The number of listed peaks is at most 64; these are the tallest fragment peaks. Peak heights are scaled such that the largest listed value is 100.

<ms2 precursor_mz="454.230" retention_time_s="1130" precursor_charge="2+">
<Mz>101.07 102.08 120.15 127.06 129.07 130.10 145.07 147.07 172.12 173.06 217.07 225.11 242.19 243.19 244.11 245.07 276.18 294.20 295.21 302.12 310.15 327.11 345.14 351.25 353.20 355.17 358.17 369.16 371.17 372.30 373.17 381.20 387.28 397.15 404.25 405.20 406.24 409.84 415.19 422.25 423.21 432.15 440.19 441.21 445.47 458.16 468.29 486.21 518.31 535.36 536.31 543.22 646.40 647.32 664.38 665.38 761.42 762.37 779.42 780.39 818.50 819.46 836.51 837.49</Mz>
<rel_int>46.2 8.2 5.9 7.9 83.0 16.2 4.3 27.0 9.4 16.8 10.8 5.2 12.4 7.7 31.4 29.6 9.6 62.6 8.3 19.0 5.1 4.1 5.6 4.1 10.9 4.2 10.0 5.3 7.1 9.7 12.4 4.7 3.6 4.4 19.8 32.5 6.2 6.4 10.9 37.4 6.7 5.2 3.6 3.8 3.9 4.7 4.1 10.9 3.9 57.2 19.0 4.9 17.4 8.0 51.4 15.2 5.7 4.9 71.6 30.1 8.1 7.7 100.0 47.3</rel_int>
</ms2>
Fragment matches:
- 101.07: a2
- 120.15: imm(F)
- 129.07: b2
- 147.07: y1
- 244.11: b3
- 276.18: y2-H2O
- 294.20: y2
- 345.14: a4
- 355.17: b4-H2O
- 373.17: b4
- 404.25: y3-H2O
- 405.20: y3-NH3
- 406.24: y3-NH3 M+1
- 422.25: y3
- 423.21: y3 M+1
- 468.29: b5-H2O
- 486.21: b5
- 518.31: y4-NH3
- 535.36: y4
- 536.31: y4 M+1
- 646.40: y5-H2O
- 664.38: y5
- 665.38: y5 M+1
- 779.42: y6
- 780.39: y6 M+1
- 818.50: y7-H2O
- 836.51: y7
- 837.49: y7 M+1
Interpretation: AGDELQFK (almost certain)
Molecular formula: C40H62N10O14
Cleavages seen: 7 of 7
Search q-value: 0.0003
Protein match: Signal peptidase I (Ccel_2462, B8I626)
Location: 114-121
Taxon: Ruminiclostridium cellulolyticum
Neutral mass: 906.445 Da
Residues whose order the peaks leave open: none

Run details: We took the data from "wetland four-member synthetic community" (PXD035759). Recorded for this sample: organism: Ruminiclostridium cellulolyticum + Desulfovibrio vulgaris + Methanospirillum hungatei + Methanosaeta concilii; strain: H10 + Hildenborough + JF-1 + GP6; material: cells (quad-culture cell pellet); medium: modified VM medium with 10 g/L cellulose. Protein cleavage by trypsin. Fragmentation was carried out by HCD, with LTQ Orbitrap Elite as the instrument. Fragment masses are of low resolution, good to about 0.5 m/z.